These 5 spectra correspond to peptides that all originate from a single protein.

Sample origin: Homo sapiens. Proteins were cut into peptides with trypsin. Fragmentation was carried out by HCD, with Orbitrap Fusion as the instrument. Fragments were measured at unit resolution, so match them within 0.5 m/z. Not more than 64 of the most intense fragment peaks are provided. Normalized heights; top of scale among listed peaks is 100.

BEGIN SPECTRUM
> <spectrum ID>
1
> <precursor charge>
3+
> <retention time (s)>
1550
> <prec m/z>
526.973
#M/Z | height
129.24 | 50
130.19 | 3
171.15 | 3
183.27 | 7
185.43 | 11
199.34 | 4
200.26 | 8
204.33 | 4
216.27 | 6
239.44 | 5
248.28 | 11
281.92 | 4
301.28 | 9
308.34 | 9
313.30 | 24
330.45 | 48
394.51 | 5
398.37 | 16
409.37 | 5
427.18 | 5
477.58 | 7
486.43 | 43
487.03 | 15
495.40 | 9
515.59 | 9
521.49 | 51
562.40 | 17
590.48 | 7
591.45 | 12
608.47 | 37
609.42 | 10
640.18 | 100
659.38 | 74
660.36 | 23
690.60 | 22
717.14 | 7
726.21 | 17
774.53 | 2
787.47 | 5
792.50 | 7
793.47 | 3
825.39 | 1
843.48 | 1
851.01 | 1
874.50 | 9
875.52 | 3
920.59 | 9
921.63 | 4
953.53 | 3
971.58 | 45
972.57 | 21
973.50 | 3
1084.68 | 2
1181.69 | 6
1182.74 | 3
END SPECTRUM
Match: KATPPIPSKPPGGFGK (0.99)
Assigned peaks:
y2: 204.33
y6: 562.40
y6²⁺: 281.92
y7: 659.38
y7²⁺: 330.45
y8: 787.47
y8²⁺: 394.51
y9: 874.50
y10: 971.58
y10²⁺: 486.43
y11: 1084.68
y12: 1181.69
y13²⁺: 640.18
y14²⁺: 690.60
y15²⁺: 726.21
b2: 200.26
b3: 301.28
b4: 398.37
b5: 495.40
b5²⁺: 248.28
b6: 608.47
b8: 792.50
b9: 920.59
y1-H2O: 129.24
y10-H2O: 953.53
b2-NH3: 183.27
b6-H2O: 590.48
b8-H2O: 774.53
y12²⁺ or b6-NH3: 591.45
b6 isotope: 609.42
y7 isotope: 660.36
b8 isotope: 793.47
y9 isotope: 875.52
b9 isotope: 921.63
y10 isotope: 972.57
y12 isotope: 1182.74

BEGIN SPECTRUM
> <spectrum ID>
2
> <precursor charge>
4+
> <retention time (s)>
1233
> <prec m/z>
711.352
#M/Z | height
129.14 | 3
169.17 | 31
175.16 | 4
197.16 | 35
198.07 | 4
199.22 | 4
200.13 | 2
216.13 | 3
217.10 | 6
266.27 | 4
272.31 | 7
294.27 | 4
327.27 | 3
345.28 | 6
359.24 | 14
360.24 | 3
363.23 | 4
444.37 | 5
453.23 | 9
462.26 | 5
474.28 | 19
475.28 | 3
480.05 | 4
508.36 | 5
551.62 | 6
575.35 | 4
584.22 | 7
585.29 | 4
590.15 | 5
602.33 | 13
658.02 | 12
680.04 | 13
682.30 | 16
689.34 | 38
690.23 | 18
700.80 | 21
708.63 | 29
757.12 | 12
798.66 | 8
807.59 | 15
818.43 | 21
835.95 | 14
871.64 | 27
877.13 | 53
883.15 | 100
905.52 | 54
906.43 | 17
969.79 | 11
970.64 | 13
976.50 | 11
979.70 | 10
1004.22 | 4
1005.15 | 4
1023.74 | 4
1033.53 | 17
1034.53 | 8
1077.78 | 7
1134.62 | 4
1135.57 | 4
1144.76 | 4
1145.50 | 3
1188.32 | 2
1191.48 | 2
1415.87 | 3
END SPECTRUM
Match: VPPPAPPSKPKEAEEGPTGASESQDSPR (0.99)
Assigned peaks:
y1: 175.16
y2: 272.31
y3: 359.24
y4: 474.28
y5: 602.33
y6: 689.34
y6²⁺: 345.28
y7: 818.43
y8²⁺: 453.23
y9: 976.50
y10: 1033.53
y11: 1134.62
y19³⁺: 658.02
y26³⁺: 883.15
b2: 197.16
b3: 294.27
b5: 462.26
b9: 871.64
b20²⁺: 969.79
b22²⁺: 1077.78
b21-H2O²⁺: 1004.22
a2: 169.17
a3: 266.27
y8 or b18²⁺: 905.52
y3 isotope: 360.24
y4 isotope: 475.28
y6 isotope: 690.23
y10 isotope: 1034.53
y11 isotope: 1135.57

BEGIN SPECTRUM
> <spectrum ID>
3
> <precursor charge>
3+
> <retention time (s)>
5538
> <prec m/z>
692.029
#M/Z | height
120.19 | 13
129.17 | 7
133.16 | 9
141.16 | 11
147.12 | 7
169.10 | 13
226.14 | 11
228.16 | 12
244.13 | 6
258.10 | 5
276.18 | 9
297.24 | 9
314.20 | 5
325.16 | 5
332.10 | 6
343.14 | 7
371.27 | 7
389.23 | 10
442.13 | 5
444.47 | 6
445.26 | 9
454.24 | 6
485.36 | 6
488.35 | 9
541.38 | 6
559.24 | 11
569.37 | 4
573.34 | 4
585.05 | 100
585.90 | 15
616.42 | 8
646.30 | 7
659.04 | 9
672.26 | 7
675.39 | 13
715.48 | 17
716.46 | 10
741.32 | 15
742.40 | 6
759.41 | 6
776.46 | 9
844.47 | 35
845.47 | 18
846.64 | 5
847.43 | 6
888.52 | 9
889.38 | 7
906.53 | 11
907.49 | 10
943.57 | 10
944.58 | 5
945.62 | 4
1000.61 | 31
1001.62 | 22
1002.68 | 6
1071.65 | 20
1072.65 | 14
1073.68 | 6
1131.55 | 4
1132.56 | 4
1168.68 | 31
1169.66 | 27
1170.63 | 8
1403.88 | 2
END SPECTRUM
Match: VQDSEISFPAGVEVQVLEK (0.99)
Assigned peaks:
y1: 147.12
y2: 276.18
y3: 389.23
y4: 488.35
y5: 616.42
y6: 715.48
y7: 844.47
y8: 943.57
y9: 1000.61
y10: 1071.65
y11: 1168.68
y11²⁺: 585.05
b2: 228.16
b3: 343.14
b5: 559.24
b6: 672.26
b7: 759.41
b8: 906.53
b11: 1131.55
y1-H2O: 129.17
y2-H2O: 258.10
y3-H2O: 371.27
b3-H2O: 325.16
b7-H2O: 741.32
b8-H2O: 888.52
imm. F: 120.19
y7 isotope: 845.47
y8 isotope: 944.58
y9 isotope: 1001.62
y10 isotope: 1072.65
y11 isotope: 1169.66

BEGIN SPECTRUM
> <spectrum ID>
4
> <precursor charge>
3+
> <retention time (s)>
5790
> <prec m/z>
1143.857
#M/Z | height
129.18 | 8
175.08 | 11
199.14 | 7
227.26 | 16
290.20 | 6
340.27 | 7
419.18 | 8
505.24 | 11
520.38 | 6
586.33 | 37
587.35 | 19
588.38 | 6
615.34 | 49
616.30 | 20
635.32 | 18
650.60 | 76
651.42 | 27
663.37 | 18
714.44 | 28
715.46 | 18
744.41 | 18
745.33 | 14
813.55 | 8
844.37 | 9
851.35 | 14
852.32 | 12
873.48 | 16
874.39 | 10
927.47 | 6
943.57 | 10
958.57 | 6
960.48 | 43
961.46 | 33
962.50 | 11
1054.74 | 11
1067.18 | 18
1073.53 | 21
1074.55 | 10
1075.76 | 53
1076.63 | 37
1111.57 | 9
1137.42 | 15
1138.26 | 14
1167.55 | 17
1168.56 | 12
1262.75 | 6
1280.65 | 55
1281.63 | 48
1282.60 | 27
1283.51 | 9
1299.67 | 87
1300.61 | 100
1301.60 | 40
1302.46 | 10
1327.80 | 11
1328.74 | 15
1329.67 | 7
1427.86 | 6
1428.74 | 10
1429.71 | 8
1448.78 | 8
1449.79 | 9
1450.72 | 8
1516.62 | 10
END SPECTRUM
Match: LKYEEPEYDIPAFGFDSEPELSEEPVEDR (0.99)
Assigned peaks:
y1: 175.08
y2: 290.20
y3: 419.18
y5: 615.34
y6: 744.41
y7: 873.48
y8: 960.48
y9: 1073.53
y11: 1299.67
y11²⁺: 650.60
y12: 1428.74
y19²⁺: 1075.76
b5: 663.37
b9: 1167.55
b10: 1280.65
y5 isotope: 616.30
y7 isotope: 874.39
y8 isotope: 961.46
y9 isotope: 1074.55
b9 isotope: 1168.56
b10 isotope: 1281.63
y12 isotope: 1429.71

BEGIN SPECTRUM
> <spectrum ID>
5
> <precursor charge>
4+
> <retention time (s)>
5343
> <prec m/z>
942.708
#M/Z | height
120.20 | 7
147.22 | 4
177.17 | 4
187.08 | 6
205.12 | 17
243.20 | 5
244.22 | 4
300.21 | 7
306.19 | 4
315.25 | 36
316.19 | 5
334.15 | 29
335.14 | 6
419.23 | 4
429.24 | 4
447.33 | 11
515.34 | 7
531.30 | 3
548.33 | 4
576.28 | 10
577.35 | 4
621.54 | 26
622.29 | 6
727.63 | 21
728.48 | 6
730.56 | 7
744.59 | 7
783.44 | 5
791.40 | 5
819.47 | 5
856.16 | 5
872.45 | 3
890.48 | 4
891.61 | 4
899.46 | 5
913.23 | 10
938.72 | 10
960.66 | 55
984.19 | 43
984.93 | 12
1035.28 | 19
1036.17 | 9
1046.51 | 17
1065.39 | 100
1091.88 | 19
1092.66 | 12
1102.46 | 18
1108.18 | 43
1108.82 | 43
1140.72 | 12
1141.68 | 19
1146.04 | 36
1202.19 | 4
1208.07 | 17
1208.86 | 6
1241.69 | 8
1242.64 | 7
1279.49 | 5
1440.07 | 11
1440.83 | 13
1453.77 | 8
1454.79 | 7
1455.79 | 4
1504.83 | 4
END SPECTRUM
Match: FGELEGWAPSHYLVLDENEQPDPSGKELDTVPAK (0.99)
Assigned peaks:
y1: 147.22
y3: 315.25
y5: 515.34
y12: 1241.69
y12²⁺: 621.54
y14: 1453.77
y14²⁺: 727.63
y16²⁺: 856.16
y17²⁺: 913.23
y19²⁺: 1035.28
y20²⁺: 1091.88
y27³⁺: 984.19
y30³⁺: 1108.18
b2: 205.12
b3: 334.15
b4: 447.33
b5: 576.28
b7: 819.47
b8: 890.48
b13²⁺: 744.59
b2-H2O: 187.08
b4-H2O: 429.24
a2: 177.17
a3: 306.19
a4: 419.23
a5: 548.33
a10: 1046.51
y31³⁺ or b31-H2O³⁺: 1146.04
b33³⁺ or y33³⁺: 1208.07
y26²⁺ or b26-H2O²⁺: 1440.07
b5 isotope: 577.35
y12 isotope: 1242.64
y14 isotope: 1454.79

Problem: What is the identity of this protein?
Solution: SH3 and PX domain-containing protein 2A (SH3PXD2A, Q5TCZ1).

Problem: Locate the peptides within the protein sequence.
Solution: VPPPAPPSKPKEAEEGPTGASESQDSPR (522-549), LKYEEPEYDIPAFGFDSEPELSEEPVEDR (551-579), VQDSEISFPAGVEVQVLEK (854-872), FGELEGWAPSHYLVLDENEQPDPSGKELDTVPAK (882-915), KATPPIPSKPPGGFGK (944-959).

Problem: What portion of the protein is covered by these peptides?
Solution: 11% coverage, from 126 of 1133 residues.